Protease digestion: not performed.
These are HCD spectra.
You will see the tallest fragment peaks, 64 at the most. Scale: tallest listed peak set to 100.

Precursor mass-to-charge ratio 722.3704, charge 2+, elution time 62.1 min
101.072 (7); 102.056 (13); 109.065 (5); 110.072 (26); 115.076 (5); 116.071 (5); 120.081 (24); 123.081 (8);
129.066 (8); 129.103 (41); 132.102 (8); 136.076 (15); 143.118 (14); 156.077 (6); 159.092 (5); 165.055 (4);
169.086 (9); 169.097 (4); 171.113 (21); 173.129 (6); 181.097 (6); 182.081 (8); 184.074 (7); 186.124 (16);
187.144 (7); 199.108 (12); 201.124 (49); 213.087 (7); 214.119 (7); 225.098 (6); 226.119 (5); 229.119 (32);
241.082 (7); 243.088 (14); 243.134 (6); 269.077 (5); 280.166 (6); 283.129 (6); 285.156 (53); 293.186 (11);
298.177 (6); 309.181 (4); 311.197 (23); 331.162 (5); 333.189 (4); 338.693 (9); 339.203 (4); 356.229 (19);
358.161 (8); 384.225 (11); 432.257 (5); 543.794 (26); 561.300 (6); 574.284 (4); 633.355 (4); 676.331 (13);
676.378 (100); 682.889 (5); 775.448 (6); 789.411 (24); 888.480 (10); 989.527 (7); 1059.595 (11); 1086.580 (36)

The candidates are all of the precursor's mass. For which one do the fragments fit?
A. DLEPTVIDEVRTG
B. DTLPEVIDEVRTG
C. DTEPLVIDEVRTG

Answer: A

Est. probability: 99%
Annotation: imm E 102.056 | a2 201.124 | b2 229.119 | internal PTV-H2O 280.166 | internal PTV 298.177 | y3 333.189 | b3 358.161 | y4 432.257 | y10^2 543.794 | y5 561.300 | y6 676.331 | y7 789.411 | y8 888.480 | y9 989.527 | y10 1086.580